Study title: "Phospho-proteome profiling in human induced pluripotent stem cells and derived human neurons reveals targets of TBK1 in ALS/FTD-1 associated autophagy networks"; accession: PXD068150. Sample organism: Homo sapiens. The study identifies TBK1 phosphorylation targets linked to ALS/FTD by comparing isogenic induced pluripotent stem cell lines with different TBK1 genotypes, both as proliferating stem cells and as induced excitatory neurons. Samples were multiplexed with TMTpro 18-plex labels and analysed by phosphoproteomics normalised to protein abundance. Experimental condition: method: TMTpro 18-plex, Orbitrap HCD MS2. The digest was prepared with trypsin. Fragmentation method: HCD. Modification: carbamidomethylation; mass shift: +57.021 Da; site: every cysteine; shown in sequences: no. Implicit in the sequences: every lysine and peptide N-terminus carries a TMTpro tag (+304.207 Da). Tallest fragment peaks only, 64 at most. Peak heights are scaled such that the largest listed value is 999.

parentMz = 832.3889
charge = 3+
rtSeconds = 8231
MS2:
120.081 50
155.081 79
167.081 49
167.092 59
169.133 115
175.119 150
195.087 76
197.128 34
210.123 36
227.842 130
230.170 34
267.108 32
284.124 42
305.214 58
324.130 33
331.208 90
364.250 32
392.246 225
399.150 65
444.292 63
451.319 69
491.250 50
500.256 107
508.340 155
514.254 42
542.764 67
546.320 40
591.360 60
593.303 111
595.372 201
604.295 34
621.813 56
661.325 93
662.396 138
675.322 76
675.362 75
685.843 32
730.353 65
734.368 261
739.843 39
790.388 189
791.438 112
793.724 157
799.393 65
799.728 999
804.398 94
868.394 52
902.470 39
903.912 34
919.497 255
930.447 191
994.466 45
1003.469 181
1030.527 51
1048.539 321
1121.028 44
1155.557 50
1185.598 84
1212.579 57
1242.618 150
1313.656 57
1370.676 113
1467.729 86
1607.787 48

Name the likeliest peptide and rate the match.
1) SPGEDAS[+79.9663]PGAGHEQEAFLGVR: 0.99

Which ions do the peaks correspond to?
immonium F at 120.081, internal PG at 155.081, internal GH-CO at 167.092, y1 at 175.119, internal GH at 195.087, internal HE at 267.108, internal PGE at 284.124, whole tag at 305.214, internal GHE at 324.130, y3 at 331.208, a1 at 364.250, b1 at 392.246, internal PGED at 399.150, y4 at 444.292, b3 at 546.320, y5 at 591.360, y10++ at 593.303, y11++ at 621.813, y6 at 662.396, b12-H3PO4++ at 675.322, b4 at 675.362, y13++ at 685.843, y14++ at 734.368, b13-H3PO4++ at 739.843, b5 at 790.388, y7 at 791.438, precursor-H3PO4+++ at 799.728, y16-H3PO4++ at 804.398, b15-H3PO4++ at 868.394, y8-NH3 at 902.470, b16-H3PO4++ at 903.912, y8 at 919.497, b7-H3PO4 at 930.447, y20-H3PO4++ at 1003.469, y9-H2O at 1030.527, y9 at 1048.539, b10-H3PO4 at 1155.557, y10 at 1185.598, b11-H3PO4 at 1212.579, y11 at 1242.618, y12 at 1313.656, y13 at 1370.676, y14 at 1467.729, y16-H3PO4 at 1607.787

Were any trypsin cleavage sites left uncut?
Zero missed sites.